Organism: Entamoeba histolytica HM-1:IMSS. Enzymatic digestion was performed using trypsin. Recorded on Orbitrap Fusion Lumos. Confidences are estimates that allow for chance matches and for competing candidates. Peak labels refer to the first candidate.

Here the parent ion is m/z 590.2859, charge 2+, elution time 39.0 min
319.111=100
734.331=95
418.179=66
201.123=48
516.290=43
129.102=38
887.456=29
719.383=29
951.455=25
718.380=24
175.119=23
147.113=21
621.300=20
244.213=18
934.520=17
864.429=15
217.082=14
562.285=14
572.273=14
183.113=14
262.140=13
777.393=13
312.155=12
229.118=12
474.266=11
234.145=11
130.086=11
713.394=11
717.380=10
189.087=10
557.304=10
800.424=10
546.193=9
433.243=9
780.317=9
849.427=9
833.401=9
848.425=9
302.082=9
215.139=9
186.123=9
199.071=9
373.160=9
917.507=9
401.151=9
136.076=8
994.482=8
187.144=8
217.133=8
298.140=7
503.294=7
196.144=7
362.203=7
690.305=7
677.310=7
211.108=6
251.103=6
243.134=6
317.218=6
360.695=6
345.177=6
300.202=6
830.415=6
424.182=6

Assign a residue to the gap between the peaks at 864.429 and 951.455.
The match is serine (S): gap 87.026, residue mass 87.032.

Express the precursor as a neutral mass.
The expression (m/z − 1.00728) × 2 evaluates to 1178.557 Da.

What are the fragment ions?
175.12 is y1 +R, 474.27 is y4 +ALD, 621.30 is y5 +M[Oxidation], 777.39 is y7 +GV, 864.43 is y8 +S, 951.46 is y9 +S, 229.12 is b2 +EV, 557.30 is y5-CH4SO, 713.39 is y7-CH4SO, 800.42 is y8-CH4SO, 887.46 is y9-CH4SO, 211.11 is b2-H2O, 298.14 is b3-H2O, 201.12 is a2

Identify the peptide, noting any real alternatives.
EVSSGVM[Oxidation]ALDR 99%

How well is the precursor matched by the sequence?
Calculated m/z 590.2873 implies an error of -2.4 ppm.